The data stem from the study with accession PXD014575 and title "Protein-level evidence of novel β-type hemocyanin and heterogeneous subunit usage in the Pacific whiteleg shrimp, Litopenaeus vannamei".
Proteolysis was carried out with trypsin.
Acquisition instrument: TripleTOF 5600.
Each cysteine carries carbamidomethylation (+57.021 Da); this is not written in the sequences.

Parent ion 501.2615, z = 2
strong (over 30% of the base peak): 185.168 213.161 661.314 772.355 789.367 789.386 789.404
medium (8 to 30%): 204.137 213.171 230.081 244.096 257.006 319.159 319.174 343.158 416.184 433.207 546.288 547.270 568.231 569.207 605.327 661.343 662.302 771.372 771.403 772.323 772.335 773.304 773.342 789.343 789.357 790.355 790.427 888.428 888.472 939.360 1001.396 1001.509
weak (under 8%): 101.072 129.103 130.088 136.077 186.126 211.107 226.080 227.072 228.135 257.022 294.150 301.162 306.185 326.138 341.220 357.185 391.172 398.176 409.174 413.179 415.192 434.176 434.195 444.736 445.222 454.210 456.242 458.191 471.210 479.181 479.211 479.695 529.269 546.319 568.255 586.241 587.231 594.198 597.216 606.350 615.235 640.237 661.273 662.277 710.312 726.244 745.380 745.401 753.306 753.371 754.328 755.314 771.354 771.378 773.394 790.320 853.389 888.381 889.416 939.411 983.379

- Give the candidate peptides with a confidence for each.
  LVQDLNDGK (probable, 90%)

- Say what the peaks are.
  204.137 y2, 319.159 y3, 433.207 y4, 546.288 y5, 661.314 y6, 789.367 y7, 888.428 y8, 213.161 b2, 341.220 b3, 456.242 b4, 129.103 y1-H2O, 130.088 y1-NH3, 415.192 y4-H2O, 416.184 y4-NH3, 529.269 y5-NH3, 771.372 y7-H2O, 772.355 y7-NH3, 185.168 a2, 228.135 internal VQ, 343.158 internal VQD, 458.191 internal DLND, 101.072 Q immonium

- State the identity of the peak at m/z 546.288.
  The peak at m/z 546.288 comes from y5, that is, the last 5 residues (LNDGK), charge 1+.

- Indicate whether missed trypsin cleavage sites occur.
  Missed sites: 0.

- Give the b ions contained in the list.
  b2, b3 and b4.

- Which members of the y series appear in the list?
  y2, y3, y4, y5, y6, y7 and y8.